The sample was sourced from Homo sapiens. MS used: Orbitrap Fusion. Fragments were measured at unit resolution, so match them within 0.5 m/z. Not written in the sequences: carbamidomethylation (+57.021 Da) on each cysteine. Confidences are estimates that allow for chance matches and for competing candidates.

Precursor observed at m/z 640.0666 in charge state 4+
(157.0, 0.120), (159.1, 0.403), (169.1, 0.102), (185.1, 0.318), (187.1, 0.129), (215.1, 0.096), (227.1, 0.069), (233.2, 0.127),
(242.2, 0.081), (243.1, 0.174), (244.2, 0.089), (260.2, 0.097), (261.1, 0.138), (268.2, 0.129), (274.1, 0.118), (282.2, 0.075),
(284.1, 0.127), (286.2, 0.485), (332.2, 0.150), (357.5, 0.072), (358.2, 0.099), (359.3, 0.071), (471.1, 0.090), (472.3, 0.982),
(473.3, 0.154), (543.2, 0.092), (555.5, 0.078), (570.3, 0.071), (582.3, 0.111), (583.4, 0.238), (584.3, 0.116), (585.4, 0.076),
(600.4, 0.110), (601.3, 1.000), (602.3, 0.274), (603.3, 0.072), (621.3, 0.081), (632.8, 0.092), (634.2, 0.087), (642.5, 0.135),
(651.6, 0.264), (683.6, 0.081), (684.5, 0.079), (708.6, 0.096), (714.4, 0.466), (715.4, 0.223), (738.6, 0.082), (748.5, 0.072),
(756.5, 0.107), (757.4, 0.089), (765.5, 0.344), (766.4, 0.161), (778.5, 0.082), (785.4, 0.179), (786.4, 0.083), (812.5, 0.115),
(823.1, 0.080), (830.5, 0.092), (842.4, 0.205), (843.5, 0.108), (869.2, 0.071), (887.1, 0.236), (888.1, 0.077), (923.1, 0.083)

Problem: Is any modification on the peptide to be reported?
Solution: Yes. Modification entry: a heavy SILAC label on K6 and a heavy SILAC label on R22.

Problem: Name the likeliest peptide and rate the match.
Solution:
1. YPALHK(+8)PENQDIDWGALEGETR(+10) (confidence 99%)

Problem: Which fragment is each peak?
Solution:
  159.1 imm(W)
  185.1 y1
  233.2 a2
  243.1 b2-H2O
  261.1 b2
  268.2 y2-H2O
  286.2 y2
  332.2 b3
  472.3 y4
  473.3 y4 isotope
  582.3 b5
  601.3 y5
  602.3 y5 isotope
  642.5 b11-H2O^2
  651.6 b11^2
  714.4 y6
  715.4 y6 isotope
  756.5 b13-H2O^2
  765.5 b13^2
  785.4 y7
  786.4 y7 isotope
  842.4 y8
  843.5 y8 isotope
  887.1 b15^2

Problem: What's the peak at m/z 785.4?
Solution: m/z 785.4 is y7: the last 7 residues (ALEGETR), charge 1+.

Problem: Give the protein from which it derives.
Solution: Plastin-2 (LCP1, P13796), residues 374 to 395.

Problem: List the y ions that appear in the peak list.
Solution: y1, y2, y4, y5, y6, y7 and y8.

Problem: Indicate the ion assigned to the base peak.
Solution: Peak m/z 601.3 -> y5: the last 5 residues (EGETR), charge 1+.